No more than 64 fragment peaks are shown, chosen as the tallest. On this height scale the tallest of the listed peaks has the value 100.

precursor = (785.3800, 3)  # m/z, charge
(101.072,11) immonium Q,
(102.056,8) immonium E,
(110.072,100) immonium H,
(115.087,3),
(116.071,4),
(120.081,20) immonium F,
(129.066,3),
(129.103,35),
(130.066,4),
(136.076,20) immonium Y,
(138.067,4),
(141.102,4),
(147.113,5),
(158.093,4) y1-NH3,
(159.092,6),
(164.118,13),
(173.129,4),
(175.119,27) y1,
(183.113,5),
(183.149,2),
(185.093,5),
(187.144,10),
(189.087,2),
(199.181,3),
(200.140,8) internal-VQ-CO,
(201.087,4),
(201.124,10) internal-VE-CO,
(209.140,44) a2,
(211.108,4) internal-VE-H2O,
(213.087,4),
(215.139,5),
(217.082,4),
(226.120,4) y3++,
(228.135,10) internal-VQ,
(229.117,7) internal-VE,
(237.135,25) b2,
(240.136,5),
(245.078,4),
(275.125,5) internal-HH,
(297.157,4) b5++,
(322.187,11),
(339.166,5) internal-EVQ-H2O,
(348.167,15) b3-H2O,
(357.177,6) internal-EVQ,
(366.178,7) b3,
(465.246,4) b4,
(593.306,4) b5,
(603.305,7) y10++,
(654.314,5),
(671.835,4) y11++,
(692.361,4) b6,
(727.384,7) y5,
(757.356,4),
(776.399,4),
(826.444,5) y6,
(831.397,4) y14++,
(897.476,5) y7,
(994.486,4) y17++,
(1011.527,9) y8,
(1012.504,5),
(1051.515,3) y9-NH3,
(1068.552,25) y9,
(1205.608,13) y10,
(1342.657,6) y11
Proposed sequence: HVEVQVFGDHHGNAVYLFER isolated at M+1
Confidence: 90%
Mods: none
Calculated mass: 2352.1400 Da
Cleavages seen: 14 of 19
Residues the ladder does not order: H1-V2, F7-D9, Y16-L17, F18-E19

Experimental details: This sample is of Homo sapiens origin. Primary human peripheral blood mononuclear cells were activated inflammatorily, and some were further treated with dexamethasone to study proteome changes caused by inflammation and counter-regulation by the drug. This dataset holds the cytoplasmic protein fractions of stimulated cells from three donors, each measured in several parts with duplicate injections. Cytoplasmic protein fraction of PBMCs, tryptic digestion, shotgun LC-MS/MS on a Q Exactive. The sample: material: peripheral blood mononuclear cells; treatment: inflammatory stimulation; extract: cytoplasmic protein fraction; method: Q Exactive, shotgun LC-MS/MS. Cleavage enzyme: trypsin. Ions fragmented via HCD.